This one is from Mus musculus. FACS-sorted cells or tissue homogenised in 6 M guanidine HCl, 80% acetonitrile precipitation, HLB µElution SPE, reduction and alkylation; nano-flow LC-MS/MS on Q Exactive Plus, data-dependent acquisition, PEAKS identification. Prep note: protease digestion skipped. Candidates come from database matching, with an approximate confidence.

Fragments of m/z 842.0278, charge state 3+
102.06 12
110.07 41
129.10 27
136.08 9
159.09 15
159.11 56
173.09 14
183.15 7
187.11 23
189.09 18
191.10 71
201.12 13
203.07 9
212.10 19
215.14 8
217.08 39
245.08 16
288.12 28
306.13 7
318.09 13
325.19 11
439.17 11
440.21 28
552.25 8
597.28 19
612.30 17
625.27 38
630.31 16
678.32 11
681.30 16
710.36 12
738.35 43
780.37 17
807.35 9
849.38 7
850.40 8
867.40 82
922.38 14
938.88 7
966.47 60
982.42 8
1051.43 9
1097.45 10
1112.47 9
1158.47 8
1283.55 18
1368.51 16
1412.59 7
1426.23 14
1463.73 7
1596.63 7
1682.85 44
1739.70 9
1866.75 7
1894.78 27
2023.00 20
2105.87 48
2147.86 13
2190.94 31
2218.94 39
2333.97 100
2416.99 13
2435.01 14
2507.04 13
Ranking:
1. SVWDHIEVSDDEDETHPNIDTA 99%
Share of listed intensity explained: 78%
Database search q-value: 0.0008
Protein: Hsp90 co-chaperone Cdc37 (Cdc37, Q61081)
Protein positions: 5-26
Species: Mus musculus
Observed mass: 2523.062 Da
Peak identities:
* 102.06 = immonium E
* 110.07 = immonium H
* 159.09 = immonium W
* 159.11 = a2
* 173.09 = y2-H2O
* 187.11 = b2
* 189.09 = int(DT-CO)
* 191.10 = y2
* 203.07 = int(SD)
* 212.10 = int(PN)
* 217.08 = int(DT)
* 245.08 = int(DE)
* 288.12 = y3-H2O
* 306.13 = y3
* 318.09 = int(SDD)
* 325.19 = int(PNI)
* 439.17 = int(WDH)
* 440.21 = int(PNID)
* 552.25 = int(WDHI)
* 597.28 = a5
* 612.30 = y6-H2O
* 625.27 = b5
* 630.31 = y6
* 710.36 = a6
* 738.35 = b6
* 849.38 = b7-H2O
* 850.40 = y8-H2O
* 867.40 = b7
* 938.88 = b16-H2O²⁺
* 966.47 = b8
* 1112.47 = y10
* 1158.47 = b20-H2O²⁺
* 1283.55 = b11
* 1412.59 = b12
* 1739.70 = b15-H2O
* 1894.78 = b16
* 2105.87 = b18
* 2190.94 = a19
* 2218.94 = b19
* 2333.97 = b20
* 2416.99 = b21-H2O
* 2435.01 = b21